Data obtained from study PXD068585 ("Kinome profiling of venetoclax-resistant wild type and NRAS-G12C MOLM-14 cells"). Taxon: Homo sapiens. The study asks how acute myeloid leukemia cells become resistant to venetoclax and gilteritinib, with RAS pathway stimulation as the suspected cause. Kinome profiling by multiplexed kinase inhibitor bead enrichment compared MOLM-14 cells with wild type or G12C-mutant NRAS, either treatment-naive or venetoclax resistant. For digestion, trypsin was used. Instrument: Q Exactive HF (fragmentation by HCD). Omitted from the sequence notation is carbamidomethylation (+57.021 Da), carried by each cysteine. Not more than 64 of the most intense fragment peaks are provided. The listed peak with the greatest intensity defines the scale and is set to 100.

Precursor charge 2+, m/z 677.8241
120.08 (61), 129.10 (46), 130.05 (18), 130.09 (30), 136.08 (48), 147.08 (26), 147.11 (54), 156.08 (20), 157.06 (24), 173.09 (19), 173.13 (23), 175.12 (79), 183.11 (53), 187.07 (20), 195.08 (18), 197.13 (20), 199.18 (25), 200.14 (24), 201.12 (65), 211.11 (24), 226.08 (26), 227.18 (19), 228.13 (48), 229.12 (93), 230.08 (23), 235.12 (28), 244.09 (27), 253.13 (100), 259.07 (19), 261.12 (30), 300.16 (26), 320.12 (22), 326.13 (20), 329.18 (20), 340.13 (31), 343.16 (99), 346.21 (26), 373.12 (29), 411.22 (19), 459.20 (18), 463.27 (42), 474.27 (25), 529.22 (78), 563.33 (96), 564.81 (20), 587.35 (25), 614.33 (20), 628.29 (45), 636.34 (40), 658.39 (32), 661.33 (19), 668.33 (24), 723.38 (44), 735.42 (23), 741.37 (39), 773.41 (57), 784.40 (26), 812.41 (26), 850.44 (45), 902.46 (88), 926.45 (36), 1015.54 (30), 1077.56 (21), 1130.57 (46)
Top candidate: LDAENAIVHMGGQ [99%]
Calculated monoisotopic mass: 1353.6347 Da
Precursor mass error: -0.8 ppm
Share of listed intensity explained: 22%
Bond coverage: 8 of 12
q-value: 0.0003
Taxon: Homo sapiens
Precursor neutral mass: 1353.634 Da
Peptide ends: one end was not made by the enzyme
Residues whose order the peaks leave open: L1-D2, H9-G12
Fragment matches:
ion	m/z
y(1)-NH3+	130.05
y(1)+	147.08
y(2)-NH3+	187.07
a(2)+	201.12
b(2)-H2O+	211.11
b(2)+	229.12
y(3)-NH3+	244.09
b(3)+	300.16
y(5)+	529.22
y(6)+	628.29
y(7)+	741.37
y(8)+	812.41
y(9)+	926.45